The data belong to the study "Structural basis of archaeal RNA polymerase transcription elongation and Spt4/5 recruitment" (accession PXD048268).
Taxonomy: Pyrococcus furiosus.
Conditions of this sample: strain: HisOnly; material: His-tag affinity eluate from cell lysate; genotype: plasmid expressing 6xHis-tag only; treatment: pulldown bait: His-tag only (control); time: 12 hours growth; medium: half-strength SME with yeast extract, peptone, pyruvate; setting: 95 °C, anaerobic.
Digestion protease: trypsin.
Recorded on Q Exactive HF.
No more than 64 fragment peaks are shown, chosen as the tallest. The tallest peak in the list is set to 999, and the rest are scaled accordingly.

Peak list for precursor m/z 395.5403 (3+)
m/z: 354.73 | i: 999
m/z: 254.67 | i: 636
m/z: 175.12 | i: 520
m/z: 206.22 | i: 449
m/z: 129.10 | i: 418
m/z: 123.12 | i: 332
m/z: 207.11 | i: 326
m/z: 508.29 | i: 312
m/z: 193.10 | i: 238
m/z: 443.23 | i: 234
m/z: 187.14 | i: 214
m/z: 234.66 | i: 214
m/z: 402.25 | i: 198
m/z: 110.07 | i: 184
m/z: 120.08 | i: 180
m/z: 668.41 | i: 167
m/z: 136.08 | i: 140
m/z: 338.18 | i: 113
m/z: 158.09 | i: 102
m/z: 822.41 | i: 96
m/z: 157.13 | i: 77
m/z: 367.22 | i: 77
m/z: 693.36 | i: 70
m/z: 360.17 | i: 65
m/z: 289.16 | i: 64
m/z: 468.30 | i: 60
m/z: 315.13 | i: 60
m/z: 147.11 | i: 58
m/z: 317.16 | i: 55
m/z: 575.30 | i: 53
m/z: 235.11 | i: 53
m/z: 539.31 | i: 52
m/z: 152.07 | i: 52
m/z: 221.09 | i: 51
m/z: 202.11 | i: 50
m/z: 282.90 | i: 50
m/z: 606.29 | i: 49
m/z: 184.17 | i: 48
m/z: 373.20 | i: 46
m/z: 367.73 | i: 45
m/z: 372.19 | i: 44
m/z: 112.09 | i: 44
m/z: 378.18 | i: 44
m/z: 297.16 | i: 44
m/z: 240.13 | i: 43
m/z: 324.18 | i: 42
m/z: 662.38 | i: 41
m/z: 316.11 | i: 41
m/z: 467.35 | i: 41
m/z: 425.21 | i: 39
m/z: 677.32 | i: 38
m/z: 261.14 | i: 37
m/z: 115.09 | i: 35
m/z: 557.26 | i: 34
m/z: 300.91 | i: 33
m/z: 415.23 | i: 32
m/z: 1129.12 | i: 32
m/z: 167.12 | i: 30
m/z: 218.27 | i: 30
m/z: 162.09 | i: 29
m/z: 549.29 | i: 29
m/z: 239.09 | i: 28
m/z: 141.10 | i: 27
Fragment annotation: 112.09 [imm R-NH3]; 120.08 [imm F]; 136.08 [imm Y]; 158.09 [y1-NH3]; 175.12 [y1]; 207.11 [a2]; 235.11 [b2]; 315.13 [int(EGGA)]; 338.18 [y2]; 372.19 [int(KEGG)]; 378.18 [y3-NH3]; 508.29 [y4]; 549.29 [y10²⁺]; 606.29 [b6]; 677.32 [b7]; 693.36 [y7]; 822.41 [y8]
Best hit: SFKEGGALGYR, 0.99
Modified residues: none | Elemental formula: C53H81N15O16 | Theoretical neutral mass: 1183.5986 Da | Explained intensity: 28% | Cleavages seen: 8 of 10 | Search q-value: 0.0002 | From protein: Large ribosomal subunit protein uL30 (rpl30, Q9HH78) | Residues: 133-143 | Species: Pyrococcus furiosus | Observed mass: 1183.599 Da | Order not shown by the fragments: L8-G9